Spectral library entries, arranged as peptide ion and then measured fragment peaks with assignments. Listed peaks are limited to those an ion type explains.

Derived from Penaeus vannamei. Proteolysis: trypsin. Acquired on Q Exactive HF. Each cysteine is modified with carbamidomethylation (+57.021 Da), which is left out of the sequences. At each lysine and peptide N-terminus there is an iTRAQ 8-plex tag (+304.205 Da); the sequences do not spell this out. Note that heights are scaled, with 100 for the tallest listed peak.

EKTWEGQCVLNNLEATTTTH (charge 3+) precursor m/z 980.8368
-----
Masse 110.07 Int. 47 H immonium
Masse 133.04 Int. 5 C(cam) immonium
Masse 156.08 Int. 100 y1
Masse 159.09 Int. 9 W immonium
Masse 228.13 Int. 5 internal LN
Masse 229.09 Int. 4 internal NN
Masse 239.11 Int. 14 y2-H2O
Masse 257.12 Int. 35 y2
Masse 342.18 Int. 6 internal LNN
Masse 357.18 Int. 5 internal NLE
Masse 358.17 Int. 20 y3
Masse 433.78 Int. 8 b2^2+
Masse 434.25 Int. 21 b1
Masse 459.22 Int. 15 y4
Masse 484.30 Int. 5 b3^2+
Masse 560.27 Int. 14 y5
Masse 577.34 Int. 8 b4^2+
Masse 631.31 Int. 13 y6
Masse 641.86 Int. 22 b5^2+
Masse 670.38 Int. 6 b6^2+
Masse 734.40 Int. 21 b7^2+
Masse 742.34 Int. 5 y7-H2O
Masse 760.34 Int. 9 y7
Masse 805.41 Int. 4 b8-H2O^2+
Masse 814.42 Int. 34 b8^2+
Masse 855.43 Int. 4 y8-H2O
Masse 863.95 Int. 26 b9^2+
Masse 873.44 Int. 7 y8
Masse 920.49 Int. 17 b10^2+
Masse 975.16 Int. 4 precursor-NH3^3+
Masse 977.52 Int. 12 b11^2+
Masse 987.48 Int. 6 y9
Masse 1026.03 Int. 5 b12-NH3^2+
Masse 1034.54 Int. 18 b12^2+
Masse 1091.09 Int. 6 b13^2+
Masse 1091.59 Int. 10 b13^2+ isotope
Masse 1101.51 Int. 7 y10
Masse 1147.10 Int. 5 b14-NH3^2+
Masse 1155.61 Int. 8 b14^2+
Masse 1214.60 Int. 8 y11
Masse 1232.63 Int. 5 b16-H2O^2+
Masse 1282.74 Int. 5 b5
-----
Certainty: 99%